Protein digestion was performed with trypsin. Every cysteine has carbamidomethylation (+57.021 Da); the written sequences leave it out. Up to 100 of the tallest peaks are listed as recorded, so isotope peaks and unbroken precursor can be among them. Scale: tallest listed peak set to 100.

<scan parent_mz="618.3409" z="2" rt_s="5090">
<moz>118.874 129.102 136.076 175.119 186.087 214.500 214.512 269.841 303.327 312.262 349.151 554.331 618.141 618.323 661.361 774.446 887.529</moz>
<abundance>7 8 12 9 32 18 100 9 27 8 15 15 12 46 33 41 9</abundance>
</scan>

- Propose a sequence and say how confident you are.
  ANYILSQAVTR, high, 99%

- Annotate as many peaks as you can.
  Imm-Y 136.08, y1+ 175.12, b2+ 186.09, b3+ 349.15, y6+ 661.36, y7+ 774.45, y8+ 887.53